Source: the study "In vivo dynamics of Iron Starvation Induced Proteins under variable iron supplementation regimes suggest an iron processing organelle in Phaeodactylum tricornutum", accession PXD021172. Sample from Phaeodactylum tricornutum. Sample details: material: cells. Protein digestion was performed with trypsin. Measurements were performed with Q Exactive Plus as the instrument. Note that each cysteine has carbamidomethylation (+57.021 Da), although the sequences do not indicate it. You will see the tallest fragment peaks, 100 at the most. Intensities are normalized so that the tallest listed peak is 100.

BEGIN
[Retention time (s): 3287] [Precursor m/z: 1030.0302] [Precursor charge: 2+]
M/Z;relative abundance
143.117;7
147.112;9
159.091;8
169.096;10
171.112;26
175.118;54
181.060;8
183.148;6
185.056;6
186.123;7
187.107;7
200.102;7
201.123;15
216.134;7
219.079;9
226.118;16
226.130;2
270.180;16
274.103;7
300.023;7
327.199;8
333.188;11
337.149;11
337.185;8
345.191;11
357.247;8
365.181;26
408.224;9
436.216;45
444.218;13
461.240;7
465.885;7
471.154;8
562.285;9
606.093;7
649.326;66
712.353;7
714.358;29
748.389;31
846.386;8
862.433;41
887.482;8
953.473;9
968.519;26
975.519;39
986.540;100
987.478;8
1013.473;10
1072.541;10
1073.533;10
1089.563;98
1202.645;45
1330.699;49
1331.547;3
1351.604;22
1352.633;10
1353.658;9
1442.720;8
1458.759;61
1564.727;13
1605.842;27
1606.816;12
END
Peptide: EVGPAFQQINLNVSTQTGR
How sure: confident
Formula: C88H143N27O30
Calculated mass: 2058.0494 Da
Matched intensity: 59%
Cleavages seen: 13 of 18
Species: Phaeodactylum tricornutum
Observed mass: 2058.046 Da
Stretches of unproven order: E1-A5, T17-G18
Ion assignments: y10 at 1089.563, y6 at 649.326, y13 at 1458.759, y1 at 175.118, y12 at 1330.699, y11 at 1202.645, b5-H2O at 436.216, y8 at 862.433, y9 at 975.519, y7 at 748.389, y14 at 1605.842, b4-H2O at 365.181, int(GPA) at 226.118, a2 at 201.123, y4-NH3 at 444.218, y3 at 333.188, int(PA) at 169.096, y10-NH3 at 1072.541, y5 at 562.285, b9-NH3 at 953.473, int(LNV) at 327.199, y4 at 461.240, int(VS) at 187.107